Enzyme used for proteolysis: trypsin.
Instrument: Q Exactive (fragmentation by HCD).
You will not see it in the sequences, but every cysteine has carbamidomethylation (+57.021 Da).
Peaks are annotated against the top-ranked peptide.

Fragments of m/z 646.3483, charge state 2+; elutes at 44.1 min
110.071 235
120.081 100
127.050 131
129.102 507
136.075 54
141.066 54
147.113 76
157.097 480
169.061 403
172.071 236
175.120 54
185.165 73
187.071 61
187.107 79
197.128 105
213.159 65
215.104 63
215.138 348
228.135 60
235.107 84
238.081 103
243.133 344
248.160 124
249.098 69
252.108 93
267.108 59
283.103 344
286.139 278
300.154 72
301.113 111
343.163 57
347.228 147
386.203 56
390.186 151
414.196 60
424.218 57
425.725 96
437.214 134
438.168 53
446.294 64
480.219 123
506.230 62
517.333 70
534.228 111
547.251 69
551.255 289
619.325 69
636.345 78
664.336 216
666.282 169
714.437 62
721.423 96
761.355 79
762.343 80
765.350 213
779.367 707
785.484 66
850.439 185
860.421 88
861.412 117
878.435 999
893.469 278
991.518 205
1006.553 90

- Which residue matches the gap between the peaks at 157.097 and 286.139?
  The gap is 129.042, which matches glutamate (E), residue mass 129.043.

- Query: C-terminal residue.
  It is lysine (K).

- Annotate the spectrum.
  129.102 a2+, 157.097 b2+, 286.139 b3+, 893.469 y9+, 347.228 y3+, 248.160 y2+, 120.081 immonium F, 721.423 y7+, 1006.553 y10+, 147.113 y1+, 300.154 int(EIG), 517.333 y5+, 446.294 y4+, 343.163 int(IGDG)

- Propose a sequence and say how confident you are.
  GVEIGDGFAVVTK (prob. 99%)

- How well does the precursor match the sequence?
  +0.1 ppm, based on a calculated m/z of 646.3483.

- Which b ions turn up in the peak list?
  b2 and b3.